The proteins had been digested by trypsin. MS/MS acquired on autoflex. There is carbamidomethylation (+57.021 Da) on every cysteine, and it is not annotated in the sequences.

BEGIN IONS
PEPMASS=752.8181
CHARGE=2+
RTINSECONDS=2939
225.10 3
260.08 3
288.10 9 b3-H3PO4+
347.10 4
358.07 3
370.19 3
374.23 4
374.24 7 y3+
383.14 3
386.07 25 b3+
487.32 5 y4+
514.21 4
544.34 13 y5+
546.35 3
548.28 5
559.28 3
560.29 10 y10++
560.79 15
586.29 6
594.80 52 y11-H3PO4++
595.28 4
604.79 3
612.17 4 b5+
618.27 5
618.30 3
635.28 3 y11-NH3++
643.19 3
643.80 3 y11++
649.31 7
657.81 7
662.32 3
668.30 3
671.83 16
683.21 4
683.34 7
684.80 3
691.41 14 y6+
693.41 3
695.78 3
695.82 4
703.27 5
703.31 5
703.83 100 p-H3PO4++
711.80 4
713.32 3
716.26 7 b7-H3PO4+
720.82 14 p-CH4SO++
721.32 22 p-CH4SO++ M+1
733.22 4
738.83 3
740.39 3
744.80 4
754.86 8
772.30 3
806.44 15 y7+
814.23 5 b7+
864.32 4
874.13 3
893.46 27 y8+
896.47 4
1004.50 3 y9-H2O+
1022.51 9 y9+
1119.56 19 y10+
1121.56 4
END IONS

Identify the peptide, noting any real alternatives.
M[+15.9949]AS[+79.9663]PESDFGINLK
Assignment confidence: high

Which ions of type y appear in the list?
y3, y4, y5, y6, y7, y8, y9, y10 and y11.

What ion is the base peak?
The ion observed at m/z 703.83 is p-H3PO4++. It represents the whole peptide after loss of phosphoric acid.

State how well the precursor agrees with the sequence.
Calc. m/z 752.8231, error -6.7 ppm.

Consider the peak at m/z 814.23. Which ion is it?
m/z 814.23 is assigned as b7+, that is, the first 7 residues (MASPESD), charge 1+.